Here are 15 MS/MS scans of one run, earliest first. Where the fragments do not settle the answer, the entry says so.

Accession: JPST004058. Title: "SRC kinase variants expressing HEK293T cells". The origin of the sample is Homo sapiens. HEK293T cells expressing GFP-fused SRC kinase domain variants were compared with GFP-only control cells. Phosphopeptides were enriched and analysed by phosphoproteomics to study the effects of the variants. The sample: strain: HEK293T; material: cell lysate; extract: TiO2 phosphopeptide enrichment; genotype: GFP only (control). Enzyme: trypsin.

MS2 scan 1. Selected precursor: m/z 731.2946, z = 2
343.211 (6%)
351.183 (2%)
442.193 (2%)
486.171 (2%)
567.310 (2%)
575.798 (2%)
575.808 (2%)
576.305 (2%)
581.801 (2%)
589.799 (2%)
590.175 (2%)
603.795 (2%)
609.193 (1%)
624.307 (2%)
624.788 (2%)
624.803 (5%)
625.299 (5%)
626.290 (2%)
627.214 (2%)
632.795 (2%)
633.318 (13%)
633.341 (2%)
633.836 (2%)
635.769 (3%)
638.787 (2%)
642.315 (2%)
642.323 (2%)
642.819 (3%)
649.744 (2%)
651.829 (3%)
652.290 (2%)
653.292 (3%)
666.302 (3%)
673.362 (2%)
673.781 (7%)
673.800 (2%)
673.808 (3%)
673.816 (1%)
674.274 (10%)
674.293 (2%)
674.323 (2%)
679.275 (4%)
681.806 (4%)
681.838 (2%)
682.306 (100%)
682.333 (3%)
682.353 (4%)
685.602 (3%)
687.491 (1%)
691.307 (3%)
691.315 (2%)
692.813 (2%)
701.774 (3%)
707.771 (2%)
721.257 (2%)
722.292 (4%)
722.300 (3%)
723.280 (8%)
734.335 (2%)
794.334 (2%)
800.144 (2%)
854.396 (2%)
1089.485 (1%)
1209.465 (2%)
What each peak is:
y3 +PAR	343.211
y5 +RS(+79.97)	666.302
y10++	673.781
y10-H3PO4++	624.788
b7-H3PO4	854.396
precursor-H3PO4++	682.306
precursor-H2O++	722.292
Assignment: DGHRYS(+79.97)RS(+79.97)PAR, moderate / DGHRY(+79.97)SRS(+79.97)PAR, very weak
The doubt is over which residue is modified.

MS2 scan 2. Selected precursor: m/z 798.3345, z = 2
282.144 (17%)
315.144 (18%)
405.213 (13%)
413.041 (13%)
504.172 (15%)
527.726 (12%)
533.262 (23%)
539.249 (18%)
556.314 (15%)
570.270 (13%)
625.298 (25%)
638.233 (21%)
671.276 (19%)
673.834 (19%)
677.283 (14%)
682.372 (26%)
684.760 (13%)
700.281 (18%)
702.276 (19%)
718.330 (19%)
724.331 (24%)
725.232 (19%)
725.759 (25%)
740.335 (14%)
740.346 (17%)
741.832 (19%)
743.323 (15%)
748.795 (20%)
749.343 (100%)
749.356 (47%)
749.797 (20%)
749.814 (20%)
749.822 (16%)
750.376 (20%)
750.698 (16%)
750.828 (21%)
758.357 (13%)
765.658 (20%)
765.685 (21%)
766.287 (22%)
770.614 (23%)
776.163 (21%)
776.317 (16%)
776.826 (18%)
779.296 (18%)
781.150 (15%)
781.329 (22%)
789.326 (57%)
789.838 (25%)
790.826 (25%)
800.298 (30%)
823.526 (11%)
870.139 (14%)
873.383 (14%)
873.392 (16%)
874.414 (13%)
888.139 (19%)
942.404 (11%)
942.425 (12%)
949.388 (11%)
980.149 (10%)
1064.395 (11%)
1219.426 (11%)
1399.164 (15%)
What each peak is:
y4	533.262
y7 +PQD	873.392
y12++	749.814
y8-H3PO4	942.425
b3-H2O	282.144
b5-NH3	539.249
b6-H3PO4	625.298
precursor-H3PO4++	749.343
precursor-H2O++	789.326
Assignment: PTTQQS(+79.97)PQDEQEK, strong

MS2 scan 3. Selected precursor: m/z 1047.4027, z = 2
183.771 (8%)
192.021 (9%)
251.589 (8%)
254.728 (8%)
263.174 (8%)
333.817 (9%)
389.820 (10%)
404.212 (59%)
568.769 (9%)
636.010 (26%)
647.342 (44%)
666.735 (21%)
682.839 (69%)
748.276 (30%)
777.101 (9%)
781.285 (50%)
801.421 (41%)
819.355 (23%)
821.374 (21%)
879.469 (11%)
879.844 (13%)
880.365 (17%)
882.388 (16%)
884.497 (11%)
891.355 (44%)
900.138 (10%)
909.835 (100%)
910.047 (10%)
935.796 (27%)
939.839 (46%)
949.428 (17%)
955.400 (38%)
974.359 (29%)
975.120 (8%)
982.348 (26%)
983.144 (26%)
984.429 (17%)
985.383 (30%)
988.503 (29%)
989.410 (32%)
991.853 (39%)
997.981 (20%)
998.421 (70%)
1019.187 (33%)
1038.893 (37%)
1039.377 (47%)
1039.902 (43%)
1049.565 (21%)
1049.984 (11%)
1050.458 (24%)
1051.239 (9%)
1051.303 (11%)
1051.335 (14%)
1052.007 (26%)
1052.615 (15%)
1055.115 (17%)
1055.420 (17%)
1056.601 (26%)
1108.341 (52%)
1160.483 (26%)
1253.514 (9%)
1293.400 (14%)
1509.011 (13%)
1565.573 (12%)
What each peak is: -
Assignment: unassigned

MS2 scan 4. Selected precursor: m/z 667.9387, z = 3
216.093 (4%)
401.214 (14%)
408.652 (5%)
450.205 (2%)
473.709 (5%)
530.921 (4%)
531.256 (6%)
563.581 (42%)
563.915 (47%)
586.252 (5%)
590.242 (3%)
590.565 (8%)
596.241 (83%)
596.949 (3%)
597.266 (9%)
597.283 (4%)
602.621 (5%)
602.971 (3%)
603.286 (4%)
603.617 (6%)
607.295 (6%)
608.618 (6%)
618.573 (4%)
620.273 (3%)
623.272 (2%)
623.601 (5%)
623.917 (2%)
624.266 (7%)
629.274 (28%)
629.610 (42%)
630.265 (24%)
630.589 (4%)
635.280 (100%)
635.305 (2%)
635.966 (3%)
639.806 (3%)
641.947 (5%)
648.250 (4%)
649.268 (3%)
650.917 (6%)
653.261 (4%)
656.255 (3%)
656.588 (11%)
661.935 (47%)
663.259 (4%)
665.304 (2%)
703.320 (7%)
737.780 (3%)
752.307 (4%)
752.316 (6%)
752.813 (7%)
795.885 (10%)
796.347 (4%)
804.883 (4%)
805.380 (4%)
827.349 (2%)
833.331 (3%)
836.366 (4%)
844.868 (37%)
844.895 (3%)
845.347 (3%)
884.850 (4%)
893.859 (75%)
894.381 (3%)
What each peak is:
y3 +PER	401.214
y6 +QHS(+79.97)	833.331
y7++ +I	473.709
y11++	737.780
y13++ +SQ	845.347
y14++ +P	893.859
y14+++	596.241
b6	665.304
b11++	649.268
y5-H3PO4	607.295
y6-NH3++	408.652
y10-H3PO4++	620.273
y12-H3PO4++	752.813
y13-H3PO4++	796.347
y14-H3PO4++	844.868
y14-H2O++	884.850
b13-H3PO4++	752.307
precursor-H3PO4+++	635.280
precursor-H2O+++	661.935
Assignment: NTPSQHS(+79.97)HSIQHS(+79.97)PER, weak / NTPSQHSHS(+79.97)IQHS(+79.97)PER, weak / NTPS(+79.97)QHSHSIQHS(+79.97)PER, very weak
The doubt is over which residue is modified.

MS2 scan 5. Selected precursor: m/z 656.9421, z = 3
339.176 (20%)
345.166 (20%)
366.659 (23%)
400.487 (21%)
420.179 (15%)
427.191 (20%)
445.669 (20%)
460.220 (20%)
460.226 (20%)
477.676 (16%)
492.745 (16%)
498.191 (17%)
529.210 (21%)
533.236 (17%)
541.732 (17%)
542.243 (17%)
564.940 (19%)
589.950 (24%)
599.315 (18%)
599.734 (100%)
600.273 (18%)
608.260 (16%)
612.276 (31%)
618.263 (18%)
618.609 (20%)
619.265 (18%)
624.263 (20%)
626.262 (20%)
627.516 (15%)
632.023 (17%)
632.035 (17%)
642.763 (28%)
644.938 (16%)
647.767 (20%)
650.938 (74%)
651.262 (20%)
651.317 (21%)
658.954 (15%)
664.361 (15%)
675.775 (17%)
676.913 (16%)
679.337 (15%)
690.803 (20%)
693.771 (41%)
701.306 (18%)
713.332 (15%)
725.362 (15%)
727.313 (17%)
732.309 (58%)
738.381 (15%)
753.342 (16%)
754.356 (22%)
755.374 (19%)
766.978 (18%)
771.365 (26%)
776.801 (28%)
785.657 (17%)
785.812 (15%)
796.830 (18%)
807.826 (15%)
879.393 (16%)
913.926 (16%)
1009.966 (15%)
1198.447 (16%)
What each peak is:
y4	498.191
y6 +PH	732.309
y6++	366.659
y10	1198.447
y10++	599.734
y12++ +ST	693.771
b8	771.365
b8-H2O	753.342
b14-H2O++	727.313
precursor-H2O+++	650.938
precursor-NH3+++	651.262
Assignment: QPASAQSTPSTT(+79.97)PHSS(+79.97)PK, very weak / QPASAQSTPS(+79.97)TTPHSS(+79.97)PK, very weak / QPASAQSTPSTT(+79.97)PHS(+79.97)SPK, very weak / QPASAQSTPST(+79.97)TPHSS(+79.97)PK, very weak
The doubt is over which residue is modified.

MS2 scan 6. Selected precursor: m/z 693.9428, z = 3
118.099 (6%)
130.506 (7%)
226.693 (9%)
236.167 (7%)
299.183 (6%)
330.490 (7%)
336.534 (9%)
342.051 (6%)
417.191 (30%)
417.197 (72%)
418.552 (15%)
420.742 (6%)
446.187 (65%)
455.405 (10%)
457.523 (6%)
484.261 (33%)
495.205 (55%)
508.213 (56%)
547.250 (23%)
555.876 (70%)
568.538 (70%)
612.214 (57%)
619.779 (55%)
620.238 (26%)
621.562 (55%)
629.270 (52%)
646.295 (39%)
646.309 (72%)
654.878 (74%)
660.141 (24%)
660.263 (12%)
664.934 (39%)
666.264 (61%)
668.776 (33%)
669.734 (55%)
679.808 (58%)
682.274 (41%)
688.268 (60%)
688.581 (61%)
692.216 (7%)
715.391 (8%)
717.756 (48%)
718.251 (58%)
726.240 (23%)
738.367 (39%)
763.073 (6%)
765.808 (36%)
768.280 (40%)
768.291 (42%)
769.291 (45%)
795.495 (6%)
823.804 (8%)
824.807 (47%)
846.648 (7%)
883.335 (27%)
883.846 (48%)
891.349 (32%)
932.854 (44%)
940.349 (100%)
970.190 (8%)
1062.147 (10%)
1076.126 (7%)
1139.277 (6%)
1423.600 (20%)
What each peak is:
y10++	612.214
y13++ +PGG	717.756
y14++ +T	768.280
y17++ +DTQ	940.349
y18+++ +I	664.934
b4	417.197
b6 +QT	646.309
y12-H3PO4++	620.238
y13-H3PO4++	668.776
y15-NH3++	823.804
y17-H3PO4++	891.349
b6-NH3	629.270
precursor-NH3+++	688.268
int DTQT	446.187
Assignment: SIDTQTPGGADRGSNNS(+79.97)S(+79.97)R, weak / SIDTQTPGGADRGS(+79.97)NNSS(+79.97)R, very weak / SIDTQTPGGADRGS(+79.97)NNS(+79.97)SR, very weak
The doubt is over which residue is modified.

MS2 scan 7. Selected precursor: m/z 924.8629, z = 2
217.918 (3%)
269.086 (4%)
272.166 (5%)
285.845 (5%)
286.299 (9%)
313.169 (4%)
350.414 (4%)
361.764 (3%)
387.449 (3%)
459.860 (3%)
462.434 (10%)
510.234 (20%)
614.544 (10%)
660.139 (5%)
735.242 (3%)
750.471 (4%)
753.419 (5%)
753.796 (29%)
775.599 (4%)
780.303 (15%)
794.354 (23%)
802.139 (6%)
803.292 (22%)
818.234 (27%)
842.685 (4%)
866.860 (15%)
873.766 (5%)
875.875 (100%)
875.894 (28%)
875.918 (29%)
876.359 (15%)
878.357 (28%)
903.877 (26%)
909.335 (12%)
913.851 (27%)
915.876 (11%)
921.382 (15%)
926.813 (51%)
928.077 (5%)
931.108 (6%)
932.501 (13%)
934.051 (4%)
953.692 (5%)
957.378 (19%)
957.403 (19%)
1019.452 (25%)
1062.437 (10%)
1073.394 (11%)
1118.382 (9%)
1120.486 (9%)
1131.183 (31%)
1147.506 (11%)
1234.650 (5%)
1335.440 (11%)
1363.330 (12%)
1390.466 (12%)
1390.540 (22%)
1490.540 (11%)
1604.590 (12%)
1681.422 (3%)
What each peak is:
y9	1019.452
y9++	510.234
y10 +T	1120.486
b9	1073.394
b10-H3PO4	1062.437
precursor-H3PO4++	875.875
Assignment: S(+79.97)MSVDETDKSPC(+57.02)EAGR, weak

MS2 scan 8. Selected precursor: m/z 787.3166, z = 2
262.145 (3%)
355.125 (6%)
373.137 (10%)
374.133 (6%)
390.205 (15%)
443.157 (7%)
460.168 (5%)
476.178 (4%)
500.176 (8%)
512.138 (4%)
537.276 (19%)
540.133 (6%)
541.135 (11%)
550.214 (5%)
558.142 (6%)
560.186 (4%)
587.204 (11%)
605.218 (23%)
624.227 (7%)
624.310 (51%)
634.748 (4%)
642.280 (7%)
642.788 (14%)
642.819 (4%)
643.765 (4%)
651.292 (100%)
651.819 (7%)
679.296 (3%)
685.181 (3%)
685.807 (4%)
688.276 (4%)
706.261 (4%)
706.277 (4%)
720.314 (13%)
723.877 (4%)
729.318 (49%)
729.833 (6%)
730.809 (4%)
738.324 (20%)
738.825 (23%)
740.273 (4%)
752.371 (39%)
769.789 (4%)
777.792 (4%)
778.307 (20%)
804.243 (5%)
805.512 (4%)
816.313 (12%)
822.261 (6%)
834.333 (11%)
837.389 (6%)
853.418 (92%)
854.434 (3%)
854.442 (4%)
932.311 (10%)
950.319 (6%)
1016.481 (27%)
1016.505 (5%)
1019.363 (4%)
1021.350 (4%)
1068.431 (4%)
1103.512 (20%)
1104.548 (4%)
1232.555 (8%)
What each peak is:
y3 +QSR	390.205
y4 +F	537.276
y5 +S	624.310
y6 +Q	752.371
y7 +T	853.418
y8 +Y	1016.481
y9 +S	1103.512
y10 +E	1232.555
b5	558.142
b7 +YT	822.261
b8 +Q	950.319
y11-H3PO4++	651.292
b4-H3PO4	373.137
b5-H3PO4	460.168
b5-H2O	540.133
b7-H2O	804.243
b8-H2O	932.311
precursor-H3PO4++	738.324
precursor-H2O++	778.307
precursor-H3PO4++ isotope	738.825
Assignment: SSS(+79.97)ESYTQSFQSR, strong / S(+79.97)SSESYTQSFQSR, very weak / SS(+79.97)SESYTQSFQSR, very weak
The doubt is over which residue is modified.

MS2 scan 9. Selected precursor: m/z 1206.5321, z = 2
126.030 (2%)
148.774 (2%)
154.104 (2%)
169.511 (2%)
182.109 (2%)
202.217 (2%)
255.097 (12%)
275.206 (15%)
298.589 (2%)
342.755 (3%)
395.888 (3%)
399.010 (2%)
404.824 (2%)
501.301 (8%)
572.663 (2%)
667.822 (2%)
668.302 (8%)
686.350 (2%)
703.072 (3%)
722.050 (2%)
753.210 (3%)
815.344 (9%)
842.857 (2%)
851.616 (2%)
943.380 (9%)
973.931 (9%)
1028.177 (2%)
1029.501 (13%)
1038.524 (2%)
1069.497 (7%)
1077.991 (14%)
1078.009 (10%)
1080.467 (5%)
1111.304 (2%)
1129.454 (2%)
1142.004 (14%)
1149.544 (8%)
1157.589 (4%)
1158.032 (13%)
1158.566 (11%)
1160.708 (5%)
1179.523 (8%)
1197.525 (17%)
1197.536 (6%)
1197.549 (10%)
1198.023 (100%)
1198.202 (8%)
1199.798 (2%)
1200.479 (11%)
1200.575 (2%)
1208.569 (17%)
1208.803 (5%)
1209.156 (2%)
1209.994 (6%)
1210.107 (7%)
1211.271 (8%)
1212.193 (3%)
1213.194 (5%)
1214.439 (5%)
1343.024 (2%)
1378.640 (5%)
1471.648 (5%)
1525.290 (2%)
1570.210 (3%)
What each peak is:
y2 +KK	275.206
y4 +PE	501.301
y5 +S(+79.97)	668.302
y20++	1142.004
b8	943.380
b10 +PC(+57.02)	1200.479
y13-H3PO4++	686.350
precursor-H2O++	1197.525
precursor-NH3++	1198.023
Assignment: EEPLSEEEPC(+57.02)TSTAIAS(+79.97)PEKK, strong

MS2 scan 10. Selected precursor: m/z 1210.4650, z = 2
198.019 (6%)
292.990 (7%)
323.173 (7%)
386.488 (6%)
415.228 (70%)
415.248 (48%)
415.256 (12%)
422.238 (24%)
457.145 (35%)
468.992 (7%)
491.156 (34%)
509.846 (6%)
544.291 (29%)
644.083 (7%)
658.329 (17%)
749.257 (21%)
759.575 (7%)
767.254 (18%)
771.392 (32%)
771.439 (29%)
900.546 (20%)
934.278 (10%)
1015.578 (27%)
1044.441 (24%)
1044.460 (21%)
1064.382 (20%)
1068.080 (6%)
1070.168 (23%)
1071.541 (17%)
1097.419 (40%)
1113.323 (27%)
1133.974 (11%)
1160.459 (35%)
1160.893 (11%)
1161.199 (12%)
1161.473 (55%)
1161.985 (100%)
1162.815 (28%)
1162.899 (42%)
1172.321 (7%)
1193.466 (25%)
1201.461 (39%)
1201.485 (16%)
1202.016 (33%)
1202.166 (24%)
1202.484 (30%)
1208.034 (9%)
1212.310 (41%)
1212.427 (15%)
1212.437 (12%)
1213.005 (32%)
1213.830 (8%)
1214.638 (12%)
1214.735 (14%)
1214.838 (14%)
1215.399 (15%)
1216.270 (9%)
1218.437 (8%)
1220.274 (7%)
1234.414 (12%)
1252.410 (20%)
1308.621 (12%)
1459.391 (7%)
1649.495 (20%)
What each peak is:
y5	415.228
y8 +DGA	658.329
y9 +L	771.392
b9	767.254
b10 +S(+79.97)	934.278
b17	1649.495
b5-H2O	491.156
b9-H2O	749.257
b14-H3PO4	1252.410
precursor-H3PO4++	1161.473
precursor-H2O++	1201.461
precursor-H3PO4++ isotope	1161.985
Assignment: C(+57.02)SSSSGGGSS(+79.97)GDEDGLELDGAPGGGK, very weak / C(+57.02)SSS(+79.97)SGGGSSGDEDGLELDGAPGGGK, very weak / C(+57.02)SSSS(+79.97)GGGSSGDEDGLELDGAPGGGK, very weak / C(+57.02)SS(+79.97)SSGGGSSGDEDGLELDGAPGGGK, very weak
The doubt is over which residue is modified.

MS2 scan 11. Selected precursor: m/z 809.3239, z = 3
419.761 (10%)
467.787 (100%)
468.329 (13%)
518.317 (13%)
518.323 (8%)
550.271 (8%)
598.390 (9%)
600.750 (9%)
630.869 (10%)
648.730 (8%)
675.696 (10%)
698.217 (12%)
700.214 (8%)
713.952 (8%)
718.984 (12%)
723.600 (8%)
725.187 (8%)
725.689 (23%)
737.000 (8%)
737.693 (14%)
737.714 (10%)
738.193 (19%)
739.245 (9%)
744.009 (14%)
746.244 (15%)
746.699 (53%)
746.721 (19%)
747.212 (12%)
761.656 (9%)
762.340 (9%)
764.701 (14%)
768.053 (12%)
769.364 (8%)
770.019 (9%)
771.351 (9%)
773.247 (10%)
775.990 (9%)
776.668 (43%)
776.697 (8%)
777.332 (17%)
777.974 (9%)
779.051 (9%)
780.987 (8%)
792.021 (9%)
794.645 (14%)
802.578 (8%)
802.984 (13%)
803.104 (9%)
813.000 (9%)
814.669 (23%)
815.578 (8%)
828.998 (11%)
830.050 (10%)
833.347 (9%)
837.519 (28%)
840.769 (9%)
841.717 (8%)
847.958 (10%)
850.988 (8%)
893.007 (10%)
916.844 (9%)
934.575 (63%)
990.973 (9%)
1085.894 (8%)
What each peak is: -
Assignment: no peptide assigned

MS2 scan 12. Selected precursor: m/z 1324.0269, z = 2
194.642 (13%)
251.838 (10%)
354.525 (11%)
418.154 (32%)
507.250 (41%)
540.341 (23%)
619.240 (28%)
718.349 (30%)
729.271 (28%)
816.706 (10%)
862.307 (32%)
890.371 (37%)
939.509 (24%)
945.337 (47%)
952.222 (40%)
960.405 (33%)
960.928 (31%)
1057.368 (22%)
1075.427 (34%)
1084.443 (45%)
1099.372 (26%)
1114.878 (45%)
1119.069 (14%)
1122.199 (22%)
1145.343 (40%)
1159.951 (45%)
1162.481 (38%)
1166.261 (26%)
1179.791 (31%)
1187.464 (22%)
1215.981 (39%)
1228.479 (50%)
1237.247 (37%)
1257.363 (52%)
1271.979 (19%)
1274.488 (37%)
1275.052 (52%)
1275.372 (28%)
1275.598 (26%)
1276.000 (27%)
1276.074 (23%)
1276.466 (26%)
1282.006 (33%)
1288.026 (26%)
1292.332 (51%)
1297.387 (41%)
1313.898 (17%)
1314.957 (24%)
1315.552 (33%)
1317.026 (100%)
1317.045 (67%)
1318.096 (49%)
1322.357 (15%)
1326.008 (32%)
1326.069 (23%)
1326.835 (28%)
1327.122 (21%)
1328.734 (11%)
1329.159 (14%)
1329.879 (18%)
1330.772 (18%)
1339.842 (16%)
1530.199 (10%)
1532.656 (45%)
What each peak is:
y5	507.250
y8 +GPG	718.349
y12	1228.479
b4	418.154
b8	862.307
b14	1532.656
b7-H2O	729.271
b9-H2O	945.337
b11-H2O	1187.464
precursor-H3PO4++	1275.052
Assignment: NSTDAEEDTEIVDLDS(+79.97)DGPGTSSGR, strong

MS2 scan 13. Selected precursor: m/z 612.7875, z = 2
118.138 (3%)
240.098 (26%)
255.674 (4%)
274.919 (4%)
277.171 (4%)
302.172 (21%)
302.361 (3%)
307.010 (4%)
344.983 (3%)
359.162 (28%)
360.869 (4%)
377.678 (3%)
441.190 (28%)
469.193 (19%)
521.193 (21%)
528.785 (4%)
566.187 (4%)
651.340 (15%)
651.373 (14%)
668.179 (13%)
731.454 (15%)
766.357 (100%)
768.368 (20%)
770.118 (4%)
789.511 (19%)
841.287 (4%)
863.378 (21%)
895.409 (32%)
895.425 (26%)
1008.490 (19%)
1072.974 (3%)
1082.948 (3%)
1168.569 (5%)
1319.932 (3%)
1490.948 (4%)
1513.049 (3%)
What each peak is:
y5	651.340
y6 +D	766.357
y7 +E	895.409
y8 +L	1008.490
b4-H2O	441.190
a3	302.172
Assignment: SELEDFELDK, strong

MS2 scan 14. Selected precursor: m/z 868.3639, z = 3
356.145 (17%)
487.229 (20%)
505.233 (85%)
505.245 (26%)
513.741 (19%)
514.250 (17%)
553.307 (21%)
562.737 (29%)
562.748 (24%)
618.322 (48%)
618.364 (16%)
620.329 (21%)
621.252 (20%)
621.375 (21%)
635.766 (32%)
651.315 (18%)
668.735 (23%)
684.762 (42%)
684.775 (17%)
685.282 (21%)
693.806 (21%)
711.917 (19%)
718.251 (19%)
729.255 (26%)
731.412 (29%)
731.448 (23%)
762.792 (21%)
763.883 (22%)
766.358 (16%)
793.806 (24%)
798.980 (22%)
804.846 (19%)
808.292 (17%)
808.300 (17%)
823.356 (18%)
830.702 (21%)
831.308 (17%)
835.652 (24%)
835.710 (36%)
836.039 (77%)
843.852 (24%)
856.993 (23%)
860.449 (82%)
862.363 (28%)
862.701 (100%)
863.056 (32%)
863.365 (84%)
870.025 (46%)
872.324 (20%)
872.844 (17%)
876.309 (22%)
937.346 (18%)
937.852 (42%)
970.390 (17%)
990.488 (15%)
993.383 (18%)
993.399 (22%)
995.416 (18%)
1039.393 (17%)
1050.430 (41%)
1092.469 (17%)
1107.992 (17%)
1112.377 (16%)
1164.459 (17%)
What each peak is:
y4	505.233
y5 +L	618.322
y6 +L	731.412
y7 +E	860.449
y13++	804.846
b8	995.416
b9++ +E	562.737
b11++ +DE	684.775
b14++ +DME	872.324
b16++ +EL	993.383
b19++ +LND	1164.459
y4-H2O	487.229
b9-H3PO4++	513.741
precursor-H3PO4+++	835.710
precursor-H2O+++	862.363
precursor-NH3+++	862.701
b11++ isotope	685.282
precursor-H3PO4+++ isotope	836.039
Assignment: KREEGS(+79.97)DIEDEDMEELLNDTR, strong

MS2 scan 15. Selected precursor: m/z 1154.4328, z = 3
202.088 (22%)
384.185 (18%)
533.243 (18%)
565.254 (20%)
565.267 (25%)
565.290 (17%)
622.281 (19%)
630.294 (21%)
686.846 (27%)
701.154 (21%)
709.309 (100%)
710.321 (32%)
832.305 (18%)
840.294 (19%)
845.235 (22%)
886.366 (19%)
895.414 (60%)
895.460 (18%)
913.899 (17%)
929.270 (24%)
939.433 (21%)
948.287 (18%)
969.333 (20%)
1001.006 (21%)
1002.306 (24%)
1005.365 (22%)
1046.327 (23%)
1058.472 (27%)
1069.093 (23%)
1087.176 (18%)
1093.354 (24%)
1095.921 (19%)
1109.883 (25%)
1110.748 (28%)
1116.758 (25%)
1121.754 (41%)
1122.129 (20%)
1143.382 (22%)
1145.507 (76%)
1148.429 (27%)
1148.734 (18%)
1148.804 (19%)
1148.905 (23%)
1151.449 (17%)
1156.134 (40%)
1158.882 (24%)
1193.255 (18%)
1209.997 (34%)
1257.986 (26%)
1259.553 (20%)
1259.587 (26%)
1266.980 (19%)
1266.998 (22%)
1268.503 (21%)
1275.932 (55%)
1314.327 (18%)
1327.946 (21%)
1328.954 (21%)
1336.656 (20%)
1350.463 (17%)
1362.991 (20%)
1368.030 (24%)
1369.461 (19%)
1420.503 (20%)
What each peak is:
y6	622.281
y7 +S	709.309
y9 +SV	895.414
y10 +Y	1058.472
y11 +S	1145.507
y12 +N	1259.553
y23++	1266.998
b6	701.154
b8 +DL	929.270
b10 +DV	1143.382
y21-NH3++	1151.449
y23-H2O++	1257.986
precursor-H3PO4+++	1121.754
precursor-H2O+++	1148.429
precursor-NH3+++	1148.734
Assignment: S(+79.97)SSEDDDLDVESDFDDAS(+79.97)INSYSVSDGSTSR, very weak / SS(+79.97)SEDDDLDVESDFDDAS(+79.97)INSYSVSDGSTSR, very weak / SSS(+79.97)EDDDLDVESDFDDAS(+79.97)INSYSVSDGSTSR, very weak / S(+79.97)SSEDDDLDVES(+79.97)DFDDASINSYSVSDGSTSR, very weak
The doubt is over which residue is modified.